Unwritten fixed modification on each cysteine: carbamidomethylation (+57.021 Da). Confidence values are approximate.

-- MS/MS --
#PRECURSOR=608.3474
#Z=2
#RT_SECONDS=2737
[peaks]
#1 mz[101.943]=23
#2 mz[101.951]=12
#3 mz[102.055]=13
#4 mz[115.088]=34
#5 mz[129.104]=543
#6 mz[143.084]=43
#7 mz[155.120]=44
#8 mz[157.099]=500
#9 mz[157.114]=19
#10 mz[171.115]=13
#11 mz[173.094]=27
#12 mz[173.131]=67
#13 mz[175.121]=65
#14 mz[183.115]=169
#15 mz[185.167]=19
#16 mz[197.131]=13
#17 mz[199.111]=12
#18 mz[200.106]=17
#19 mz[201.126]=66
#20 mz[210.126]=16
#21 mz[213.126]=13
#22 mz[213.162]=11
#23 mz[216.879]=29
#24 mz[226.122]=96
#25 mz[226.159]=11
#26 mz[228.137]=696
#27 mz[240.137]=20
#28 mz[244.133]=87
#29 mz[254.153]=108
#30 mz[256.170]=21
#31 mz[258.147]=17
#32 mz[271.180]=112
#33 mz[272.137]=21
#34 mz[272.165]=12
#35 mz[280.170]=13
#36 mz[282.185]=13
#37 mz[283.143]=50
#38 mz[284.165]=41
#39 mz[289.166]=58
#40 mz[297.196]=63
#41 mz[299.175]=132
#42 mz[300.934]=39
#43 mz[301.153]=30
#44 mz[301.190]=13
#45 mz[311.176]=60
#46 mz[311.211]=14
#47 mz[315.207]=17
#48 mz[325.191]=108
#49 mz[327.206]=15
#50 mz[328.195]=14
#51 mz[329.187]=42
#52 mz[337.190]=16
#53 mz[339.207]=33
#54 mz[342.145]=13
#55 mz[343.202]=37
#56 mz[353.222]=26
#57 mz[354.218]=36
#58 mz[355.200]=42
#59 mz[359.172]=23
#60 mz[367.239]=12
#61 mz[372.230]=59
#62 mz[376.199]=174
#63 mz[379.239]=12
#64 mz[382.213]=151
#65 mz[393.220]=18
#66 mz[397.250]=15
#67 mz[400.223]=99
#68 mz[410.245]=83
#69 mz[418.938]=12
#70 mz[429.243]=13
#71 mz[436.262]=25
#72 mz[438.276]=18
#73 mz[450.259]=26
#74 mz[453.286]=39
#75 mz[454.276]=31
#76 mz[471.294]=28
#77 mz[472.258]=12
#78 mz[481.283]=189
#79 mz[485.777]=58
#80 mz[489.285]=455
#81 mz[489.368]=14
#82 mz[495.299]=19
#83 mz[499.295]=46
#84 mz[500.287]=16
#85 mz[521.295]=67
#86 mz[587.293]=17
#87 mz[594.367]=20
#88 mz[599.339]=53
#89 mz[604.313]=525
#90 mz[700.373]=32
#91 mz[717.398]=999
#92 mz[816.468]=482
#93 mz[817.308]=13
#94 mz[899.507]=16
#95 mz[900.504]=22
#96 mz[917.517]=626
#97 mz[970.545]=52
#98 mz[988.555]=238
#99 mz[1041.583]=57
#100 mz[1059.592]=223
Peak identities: y(1) (175.121); y(2) (289.166); y(3) (376.199); y(4) (489.285); y(5) (604.313); y(6) (717.398); y(7) (816.468); y(8) (917.517); y(9) (988.555); y(10) (1059.592); b(2) (157.099); b(3) (228.137); b(4) (299.175); b(5) (400.223); b(6) (499.295); y(2)-NH3 (272.137); y(3)-NH3 (359.172); y(4)-NH3 (472.258); y(6)-NH3 (700.373); y(8)-H2O (899.507); y(8)-H2O++ (450.259); y(9)-H2O (970.545); y(9)-H2O++ (485.777); y(10)-H2O (1041.583); y(10)-H2O++ (521.295); b(3)-H2O (210.126); b(5)-H2O (382.213); b(6)-H2O (481.283); b(7)-H2O (594.367); a(2) (129.104); a(4) (271.180); a(5) (372.230); precursor-H2O++ (599.339); int(AA-CO) (115.088); int(AA) (143.084); int(VA) (171.115); int(AT) (173.094); int(TV-CO) (173.131); int(TV-H2O) (183.115); int(VI-CO) (185.167); int(TV) (201.126); int(VI) (213.162); int(AAT-H2O) (226.122); int(AAT) (244.133); int(ATV-H2O) (254.153); int(ATV) (272.165); int(VAAT) (343.202); int(TVID) (429.243)
Sequence: GVAATVIDISNR
Probability: 99%
Calculated mass: 1214.6619 Da
Mass error: +15.1 ppm
Matched intensity: 85%
From protein: BMP family protein (RAK27_06530, A0AAW9JUP6)
Species: Carnobacterium maltaromaticum
Neutral mass: 1214.680 Da
Order not shown by the fragments: G1-V2

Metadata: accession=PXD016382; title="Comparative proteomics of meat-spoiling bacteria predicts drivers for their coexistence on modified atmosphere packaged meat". Recorded for this sample: material: bacterial cells; medium: meat simulation medium; time: exponential growth phase. The digesting enzyme was trypsin. Which instrument and fragmentation? Q Exactive HF-X and HCD.